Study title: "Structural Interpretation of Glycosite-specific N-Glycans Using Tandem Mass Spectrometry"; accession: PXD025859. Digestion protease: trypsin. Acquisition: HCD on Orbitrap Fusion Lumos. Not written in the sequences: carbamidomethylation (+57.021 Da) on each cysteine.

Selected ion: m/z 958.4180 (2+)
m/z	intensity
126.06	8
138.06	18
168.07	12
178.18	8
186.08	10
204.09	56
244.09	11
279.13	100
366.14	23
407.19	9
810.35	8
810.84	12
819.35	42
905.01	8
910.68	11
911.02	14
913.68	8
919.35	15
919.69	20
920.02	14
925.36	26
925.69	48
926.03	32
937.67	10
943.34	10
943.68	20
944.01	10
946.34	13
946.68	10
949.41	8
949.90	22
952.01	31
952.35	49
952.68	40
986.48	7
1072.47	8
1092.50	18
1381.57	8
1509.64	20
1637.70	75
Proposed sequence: ASYSSGYQSHQGQQQPY
Est. probability: 80%
Also possible: something else [20%]
Neutral mass: 1914.821 Da
Marked peaks:
126.06	8	n/a
138.06	18	n/a
168.07	12	n/a
178.18	8	n/a
186.08	10	n/a
204.09	56	n/a
244.09	11	n/a
279.13	100	y2
366.14	23	n/a
407.19	9	y3
810.35	8	b15-H2O^2
810.84	12	b15-NH3^2
819.35	42	b15^2
905.01	8	n/a
910.68	11	n/a
911.02	14	n/a
913.68	8	n/a
919.35	15	n/a
919.69	20	n/a
920.02	14	n/a
925.36	26	n/a
925.69	48	n/a
926.03	32	n/a
937.67	10	n/a
943.34	10	n/a
943.68	20	n/a
944.01	10	n/a
946.34	13	n/a
946.68	10	n/a
949.41	8	precursor-H2O^2
949.90	22	precursor-NH3^2
952.01	31	n/a
952.35	49	n/a
952.68	40	n/a
986.48	7	n/a
1072.47	8	y9
1092.50	18	n/a
1381.57	8	b13
1509.64	20	b14
1637.70	75	b15